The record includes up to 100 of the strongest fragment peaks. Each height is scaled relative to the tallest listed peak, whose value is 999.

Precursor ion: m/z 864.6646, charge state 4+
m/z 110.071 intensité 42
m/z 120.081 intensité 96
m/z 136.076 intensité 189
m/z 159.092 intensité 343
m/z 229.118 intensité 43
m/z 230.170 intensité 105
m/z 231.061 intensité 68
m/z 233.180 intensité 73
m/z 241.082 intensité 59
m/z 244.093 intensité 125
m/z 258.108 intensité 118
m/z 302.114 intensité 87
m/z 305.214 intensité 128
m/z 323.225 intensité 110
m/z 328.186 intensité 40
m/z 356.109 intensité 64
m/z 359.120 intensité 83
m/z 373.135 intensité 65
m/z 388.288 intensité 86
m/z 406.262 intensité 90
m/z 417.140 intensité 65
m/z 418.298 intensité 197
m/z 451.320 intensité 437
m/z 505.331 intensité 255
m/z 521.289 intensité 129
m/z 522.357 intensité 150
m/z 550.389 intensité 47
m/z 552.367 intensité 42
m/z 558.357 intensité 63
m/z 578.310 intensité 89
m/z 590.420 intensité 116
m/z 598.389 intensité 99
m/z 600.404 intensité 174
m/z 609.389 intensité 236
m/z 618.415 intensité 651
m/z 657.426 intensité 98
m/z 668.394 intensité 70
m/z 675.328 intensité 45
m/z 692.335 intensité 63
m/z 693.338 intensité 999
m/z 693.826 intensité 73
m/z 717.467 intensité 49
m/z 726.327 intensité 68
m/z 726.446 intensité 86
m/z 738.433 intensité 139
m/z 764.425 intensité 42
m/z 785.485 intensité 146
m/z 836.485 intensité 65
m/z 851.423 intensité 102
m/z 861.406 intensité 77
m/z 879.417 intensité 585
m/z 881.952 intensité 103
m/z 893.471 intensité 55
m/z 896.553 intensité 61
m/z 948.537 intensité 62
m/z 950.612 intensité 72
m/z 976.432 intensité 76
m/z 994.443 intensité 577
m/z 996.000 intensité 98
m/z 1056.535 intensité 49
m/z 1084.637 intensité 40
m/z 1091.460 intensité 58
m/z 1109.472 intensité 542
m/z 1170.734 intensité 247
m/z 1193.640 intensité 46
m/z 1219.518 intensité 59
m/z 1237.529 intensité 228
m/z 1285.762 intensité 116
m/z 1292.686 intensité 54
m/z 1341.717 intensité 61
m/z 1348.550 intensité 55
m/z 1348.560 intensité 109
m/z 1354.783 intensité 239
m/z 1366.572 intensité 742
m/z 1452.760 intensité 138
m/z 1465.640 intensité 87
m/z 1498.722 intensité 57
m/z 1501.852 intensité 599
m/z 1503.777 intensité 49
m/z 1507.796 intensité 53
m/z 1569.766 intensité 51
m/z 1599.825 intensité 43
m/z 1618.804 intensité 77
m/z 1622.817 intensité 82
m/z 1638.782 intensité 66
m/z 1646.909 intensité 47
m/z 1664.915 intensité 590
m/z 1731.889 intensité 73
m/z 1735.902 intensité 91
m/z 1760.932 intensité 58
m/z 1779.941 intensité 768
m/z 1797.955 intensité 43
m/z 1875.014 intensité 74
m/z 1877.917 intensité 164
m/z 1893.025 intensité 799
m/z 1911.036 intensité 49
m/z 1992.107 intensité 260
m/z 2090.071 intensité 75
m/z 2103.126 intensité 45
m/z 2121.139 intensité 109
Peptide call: (+304.21)-TDGDWDDQEVLDYFS(+79.97)DK(+304.21)ESAK(+304.21)
Reliability: near certain, 99%
Next best: none
Modifications: a TMTpro tag on the N-terminus, phosphorylation on S15, a TMTpro tag on K17 and a TMTpro tag on K21
Elemental formula: C130[13C]21H227N28[15N]6O55P
Bonds covered: 20 of 20
Neutral mass: 3454.629 Da
Stretches of unproven order: none
Peak annotations:
120.081  imm. F
136.076  imm. Y
159.092  imm. W
229.118  EV internal
231.061  DD internal
244.093  DQ internal
258.108  QE internal
302.114  DW internal
305.214  whole tag
328.186  VLD internal
359.120  DDQ internal
373.135  DQE internal
406.262  b1
417.140  DWD internal
451.320  y1
505.331  y2-NH3
521.289  b2
522.357  y2
578.310  b3
609.389  y3
675.328  b4-H2O
693.338  b4
738.433  y4
851.423  a5
861.406  b5-H2O
879.417  b5
881.952  y9^2
976.432  b6-H2O
994.443  b6
996.000  y11^2
1091.460  b7-H2O
1109.472  b7
1170.734  y5
1219.518  b8-H2O
1237.529  b8
1285.762  y6
1348.560  b9-H2O
1354.783  y7-H3PO4
1366.572  b9
1452.760  y7
1465.640  b10
1501.852  y8-H3PO4
1599.825  y8
1664.915  y9-H3PO4
1779.941  y10-H3PO4
1877.917  y10
1893.025  y11-H3PO4
1992.107  y12-H3PO4
2090.071  y12
2121.139  y13-H3PO4

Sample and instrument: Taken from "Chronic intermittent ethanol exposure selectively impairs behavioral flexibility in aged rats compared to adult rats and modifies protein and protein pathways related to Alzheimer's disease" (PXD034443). Source organism: Rattus norvegicus. Proteolysis: trypsin. Measured on Q Exactive HF.